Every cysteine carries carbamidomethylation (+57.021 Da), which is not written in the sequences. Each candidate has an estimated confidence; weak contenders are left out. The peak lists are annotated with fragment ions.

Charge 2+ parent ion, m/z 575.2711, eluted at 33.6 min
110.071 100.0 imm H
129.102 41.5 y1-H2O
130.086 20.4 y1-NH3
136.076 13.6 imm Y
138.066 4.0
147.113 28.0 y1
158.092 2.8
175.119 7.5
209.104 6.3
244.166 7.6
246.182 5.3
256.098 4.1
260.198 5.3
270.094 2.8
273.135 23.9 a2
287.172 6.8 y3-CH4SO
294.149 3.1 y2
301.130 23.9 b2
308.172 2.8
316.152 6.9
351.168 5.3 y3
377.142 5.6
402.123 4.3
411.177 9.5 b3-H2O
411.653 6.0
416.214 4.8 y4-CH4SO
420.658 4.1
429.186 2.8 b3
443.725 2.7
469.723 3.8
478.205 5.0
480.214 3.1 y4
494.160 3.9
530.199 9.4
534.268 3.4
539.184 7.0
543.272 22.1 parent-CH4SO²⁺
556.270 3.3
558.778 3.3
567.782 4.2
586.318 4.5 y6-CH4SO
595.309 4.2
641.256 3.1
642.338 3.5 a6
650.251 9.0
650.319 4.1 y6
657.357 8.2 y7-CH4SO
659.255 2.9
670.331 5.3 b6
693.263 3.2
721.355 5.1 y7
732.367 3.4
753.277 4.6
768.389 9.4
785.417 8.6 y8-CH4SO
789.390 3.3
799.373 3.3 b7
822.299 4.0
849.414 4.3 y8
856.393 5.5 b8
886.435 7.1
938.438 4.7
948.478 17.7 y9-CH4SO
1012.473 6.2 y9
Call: HYQAGIEGM(ox)K [99%]
Formula: C49H76N14O16S
Theoretical neutral mass: 1148.5284 Da
Precursor error: -0.7 ppm
Share of listed intensity explained: 68%
Backbone bonds with an ion: 8 of 9
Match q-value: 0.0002
Measured neutral mass: 1148.528 Da
Order not fixed by the main ion series: G5-I6

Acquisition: The peptides come from proteins digested with trypsin. Acquired on Orbitrap Exploris 480 with HCD.